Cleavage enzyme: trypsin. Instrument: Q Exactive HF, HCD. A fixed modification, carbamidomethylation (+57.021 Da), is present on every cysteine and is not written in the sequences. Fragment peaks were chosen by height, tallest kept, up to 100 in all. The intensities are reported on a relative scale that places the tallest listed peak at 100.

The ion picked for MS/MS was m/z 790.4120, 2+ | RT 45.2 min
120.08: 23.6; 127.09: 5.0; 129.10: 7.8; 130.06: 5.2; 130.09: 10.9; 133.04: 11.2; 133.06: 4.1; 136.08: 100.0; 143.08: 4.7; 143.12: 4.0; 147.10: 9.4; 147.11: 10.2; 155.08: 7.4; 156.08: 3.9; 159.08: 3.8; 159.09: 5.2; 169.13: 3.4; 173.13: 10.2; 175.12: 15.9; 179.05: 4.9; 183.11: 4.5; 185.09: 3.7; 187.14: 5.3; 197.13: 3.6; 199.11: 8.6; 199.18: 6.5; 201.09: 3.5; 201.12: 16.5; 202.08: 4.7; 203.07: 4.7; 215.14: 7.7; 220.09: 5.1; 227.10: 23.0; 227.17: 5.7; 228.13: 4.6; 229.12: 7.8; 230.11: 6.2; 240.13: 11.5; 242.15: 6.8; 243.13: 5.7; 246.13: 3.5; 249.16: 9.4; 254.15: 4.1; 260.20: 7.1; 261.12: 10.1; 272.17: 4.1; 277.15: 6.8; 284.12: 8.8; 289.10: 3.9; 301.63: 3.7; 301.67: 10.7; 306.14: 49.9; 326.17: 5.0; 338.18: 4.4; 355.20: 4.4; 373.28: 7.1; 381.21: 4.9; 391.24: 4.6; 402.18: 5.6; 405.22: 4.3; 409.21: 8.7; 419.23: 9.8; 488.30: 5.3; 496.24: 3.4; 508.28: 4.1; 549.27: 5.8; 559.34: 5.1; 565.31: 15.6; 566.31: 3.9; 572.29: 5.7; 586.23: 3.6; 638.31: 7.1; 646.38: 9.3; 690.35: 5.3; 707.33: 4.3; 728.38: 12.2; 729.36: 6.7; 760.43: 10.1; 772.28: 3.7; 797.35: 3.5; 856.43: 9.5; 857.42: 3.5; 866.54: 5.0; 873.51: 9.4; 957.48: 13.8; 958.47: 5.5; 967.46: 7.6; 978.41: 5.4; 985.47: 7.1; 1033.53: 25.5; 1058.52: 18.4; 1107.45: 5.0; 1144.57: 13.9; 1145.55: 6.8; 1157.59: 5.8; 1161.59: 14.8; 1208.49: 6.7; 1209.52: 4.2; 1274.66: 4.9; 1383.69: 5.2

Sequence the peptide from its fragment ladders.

Charge 2+ and m/z 790.4120 put the neutral mass of the precursor at 1578.809 Da.

The y-ion series, read from the C-terminus, with a start of 19.018 (water plus a proton):
y1 147.11: +128.09 = K
y2 260.20: +113.09 = L/I
y3 373.28: +113.08 = L/I
y4 488.30: +115.02 = D
y5 559.34: +71.04 = A
y6 646.38: +87.04 = S
y7 760.43: +114.05 = N
y8 873.51: +113.08 = L/I
y9 1033.53: +160.02 = C(+57.02)
y10 1161.59: +128.06 = Q
y11 1274.66: +113.07 = L/I
Last y ion to whole peptide (MH+): 305.16 = a gap of unknown composition

For the b series, read from the N-terminus and start from a proton (1.007):
b2 143.08: +142.07 = a gap consistent with A + A
b3 306.14: +163.06 = Y
b4 419.23: +113.09 = L/I
b6 707.33: +288.10 = a gap consistent with C(+57.02) + Q

Result: [142.07 Da]YLQCLNSADLLK, incomplete where a mass is shown. L = Leu or Ile.

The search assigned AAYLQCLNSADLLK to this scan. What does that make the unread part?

AA weighs 142.074, for the gap of 142.07.
Total: 1578.808 Da calculated, 1578.809 Da from the precursor.

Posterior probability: 99%
Fragment assignments: [(129.10, "y(1)-H2O+"), (130.09, "y(1)-NH3+"), (133.04, "immonium C(cam)"), (136.08, "immonium Y"), (143.08, "b(2)+"), (147.11, "y(1)+"), (260.20, "y(2)+"), (306.14, "b(3)+"), (373.28, "y(3)+"), (402.18, "int. LQC"), (405.22, "int. YLQ"), (419.23, "b(4)+"), (488.30, "y(4)+"), (559.34, "y(5)+"), (572.29, "y(10)-H2O++"), (646.38, "y(6)+"), (707.33, "b(6)+"), (760.43, "y(7)+"), (873.51, "y(8)+"), (1033.53, "y(9)+"), (1144.57, "y(10)-NH3+"), (1161.59, "y(10)+"), (1274.66, "y(11)+")]